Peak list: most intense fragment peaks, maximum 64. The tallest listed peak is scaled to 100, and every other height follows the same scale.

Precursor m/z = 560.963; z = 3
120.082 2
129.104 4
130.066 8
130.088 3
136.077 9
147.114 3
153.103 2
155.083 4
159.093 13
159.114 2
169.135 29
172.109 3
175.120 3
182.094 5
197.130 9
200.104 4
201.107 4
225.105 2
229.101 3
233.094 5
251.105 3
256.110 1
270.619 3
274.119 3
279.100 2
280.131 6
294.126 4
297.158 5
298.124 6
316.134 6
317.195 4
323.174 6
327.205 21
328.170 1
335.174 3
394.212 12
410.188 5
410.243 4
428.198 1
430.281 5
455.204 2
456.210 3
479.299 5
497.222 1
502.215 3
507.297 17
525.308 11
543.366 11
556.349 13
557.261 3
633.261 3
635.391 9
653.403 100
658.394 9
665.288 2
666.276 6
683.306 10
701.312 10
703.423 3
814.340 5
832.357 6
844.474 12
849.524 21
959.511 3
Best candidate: QAPMSWMPVPPQAIK (confidence 99%)
Elemental formula: C77H121N19O19S2; Backbone bonds with an ion: 8 of 14; From protein: Putative methyltransferase NSUN5C (NSUN5P2, Q63ZY6); Protein positions: 42-56; Taxon: Homo sapiens; Precursor neutral mass: 1679.867 Da
Peak annotations: 147.114 = y1, 556.349 = y5, 653.403 = y6, 327.205 = y6 2+, 849.524 = y8, 200.104 = b2, 297.158 = b3, 428.198 = b4, 701.312 = b6, 832.357 = b7, 129.104 = y1-H2O, 130.088 = y1-NH3, 182.094 = b2-H2O, 280.131 = b3-NH3, 410.188 = b4-H2O, 497.222 = b5-H2O, 683.306 = b6-H2O, 814.340 = b7-H2O, 172.109 = a2, 169.135 = internal PV-CO, 197.130 = internal PV, 201.107 = internal PM-CO, 229.101 = internal PM, 256.110 = internal SW-H2O, 274.119 = internal SW, 298.124 = internal PMS-H2O, 316.134 = internal PMS, 323.174 = internal PPQ, 328.170 = internal MPV, 394.212 = internal PPQA, 410.243 = internal PQAI, 502.215 = internal PMSW, 507.297 = internal PPQAI, 633.261 = internal PMSWM, 159.093 = imm(W)

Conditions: Source species: Homo sapiens. Digestion protease: trypsin. Note that fragmentation was by HCD.